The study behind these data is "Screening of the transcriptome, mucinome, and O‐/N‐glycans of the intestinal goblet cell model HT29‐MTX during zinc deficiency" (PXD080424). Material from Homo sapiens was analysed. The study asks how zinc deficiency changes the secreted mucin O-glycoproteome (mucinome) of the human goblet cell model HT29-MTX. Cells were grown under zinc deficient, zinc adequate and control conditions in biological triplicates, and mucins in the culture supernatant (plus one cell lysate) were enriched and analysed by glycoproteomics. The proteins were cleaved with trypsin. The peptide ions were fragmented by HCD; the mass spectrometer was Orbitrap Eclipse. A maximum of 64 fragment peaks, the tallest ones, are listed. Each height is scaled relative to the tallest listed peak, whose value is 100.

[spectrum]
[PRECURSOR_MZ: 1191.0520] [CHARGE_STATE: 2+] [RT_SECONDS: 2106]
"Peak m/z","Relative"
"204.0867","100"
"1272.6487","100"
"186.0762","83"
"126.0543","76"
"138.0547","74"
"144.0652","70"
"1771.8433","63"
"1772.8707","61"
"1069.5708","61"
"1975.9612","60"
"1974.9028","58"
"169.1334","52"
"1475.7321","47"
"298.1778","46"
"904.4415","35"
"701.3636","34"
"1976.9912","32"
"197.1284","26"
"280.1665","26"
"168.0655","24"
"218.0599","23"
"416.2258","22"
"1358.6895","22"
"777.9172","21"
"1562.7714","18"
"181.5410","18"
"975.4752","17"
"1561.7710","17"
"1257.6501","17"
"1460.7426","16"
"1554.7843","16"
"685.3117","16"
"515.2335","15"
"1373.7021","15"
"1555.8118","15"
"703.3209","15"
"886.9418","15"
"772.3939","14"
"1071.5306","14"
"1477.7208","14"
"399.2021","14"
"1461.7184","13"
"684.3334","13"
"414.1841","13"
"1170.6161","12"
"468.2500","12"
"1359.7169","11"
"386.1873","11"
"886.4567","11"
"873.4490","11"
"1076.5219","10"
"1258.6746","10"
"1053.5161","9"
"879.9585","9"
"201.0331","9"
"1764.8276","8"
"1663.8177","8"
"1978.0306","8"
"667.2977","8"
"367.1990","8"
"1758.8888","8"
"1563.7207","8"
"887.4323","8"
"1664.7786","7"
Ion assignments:
| m/z | ion |
|---|---|
| 416.2258 | y4 |
| 701.3636 | y7 +PST |
| 772.3939 | y8 +A |
| 873.4490 | y9 +T |
| 1069.5708 | y11 +PV |
| 1170.6161 | y12 +T |
| 1257.6501 | y13 +S |
| 1358.6895 | y14 +T |
| 777.9172 | y16++ +PV |
| 218.0599 | b2 +GC(cam) |
| 414.1841 | b4 +PV |
| 515.2335 | b5 +T |
| 703.3209 | b7 +ST |
| 1071.5306 | b11 |
| 399.2021 | y4-NH3 |
| 684.3334 | y7-NH3 |
| 1053.5161 | b11-H2O |
| 386.1873 | a4 |
| 138.0547 | ox HexNAc fragment |
| 144.0652 | ox HexNAc fragment |
| 168.0655 | ox HexNAc-2H2O |
| 186.0762 | ox HexNAc-H2O |
| 204.0867 | ox HexNAc |
| 1771.8433 | Y0 |
| 169.1334 | int. PV-CO |
| 197.1284 | int. PV |
| 280.1665 | int. PVT-H2O |
| 298.1778 | int. PVT |
Proposed peptide: GC(cam)PVTSTPVTAPSTPSGR plus O-linked sugar of composition HexNAc3 (+609.238 Da), site not determined (high)
Precursor neutral mass: 2380.089 Da